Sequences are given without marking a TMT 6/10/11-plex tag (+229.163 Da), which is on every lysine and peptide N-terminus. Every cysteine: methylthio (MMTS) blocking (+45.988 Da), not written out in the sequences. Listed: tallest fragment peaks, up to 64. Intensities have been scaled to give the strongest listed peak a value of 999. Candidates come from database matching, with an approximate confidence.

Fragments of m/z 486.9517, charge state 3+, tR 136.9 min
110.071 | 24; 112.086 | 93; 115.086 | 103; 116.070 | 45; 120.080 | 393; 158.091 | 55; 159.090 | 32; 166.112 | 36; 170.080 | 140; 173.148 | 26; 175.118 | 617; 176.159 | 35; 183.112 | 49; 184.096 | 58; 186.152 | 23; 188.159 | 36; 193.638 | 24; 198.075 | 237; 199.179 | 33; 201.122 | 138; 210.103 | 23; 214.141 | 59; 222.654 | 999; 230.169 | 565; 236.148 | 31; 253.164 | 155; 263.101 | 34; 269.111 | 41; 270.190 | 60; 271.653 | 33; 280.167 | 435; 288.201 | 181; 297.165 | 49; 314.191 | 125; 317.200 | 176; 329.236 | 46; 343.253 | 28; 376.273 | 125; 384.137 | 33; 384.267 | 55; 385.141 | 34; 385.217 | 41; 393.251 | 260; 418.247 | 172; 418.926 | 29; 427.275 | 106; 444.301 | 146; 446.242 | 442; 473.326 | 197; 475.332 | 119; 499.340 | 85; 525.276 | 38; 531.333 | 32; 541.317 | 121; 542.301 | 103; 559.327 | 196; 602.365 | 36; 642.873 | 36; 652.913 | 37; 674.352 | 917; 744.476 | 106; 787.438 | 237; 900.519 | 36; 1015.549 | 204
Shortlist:
1. SEIDLLDIRR: very strong
Formula: C60[13C]4H112N17[15N]O20
Monoisotopic mass: 1457.8405 Da
Precursor error: -4.9 ppm
Matched intensity: 69%
Bonds covered: 9 of 9
From protein: Annexin A3 (Anxa3, P14669)
Position in protein: 281-290
Species: Rattus norvegicus
Assigned peaks: 112.086 immonium R-17, 158.091 y1-17, 166.112 y2^2, 175.118 y1, 214.141 y3-17^2, 222.654 y3^2, 230.169 whole tag, 270.190 int(IR), 271.653 y4-17^2, 280.167 y4^2, 314.191 y2-17, 317.200 b1, 385.217 int(DIR), 393.251 y6^2, 418.247 a2, 427.275 y3-17, 444.301 y3, 446.242 b2, 531.333 a3, 541.317 b3-18, 542.301 y4-17, 559.327 b3, 642.873 b9^2, 674.352 b4, 787.438 b5, 900.519 b6, 1015.549 b7

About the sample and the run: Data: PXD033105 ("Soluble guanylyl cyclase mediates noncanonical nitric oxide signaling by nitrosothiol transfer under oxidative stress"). Species in the dataset: Mus musculus and Rattus norvegicus. Digestion was done with trypsin. The data come from Q Exactive HF.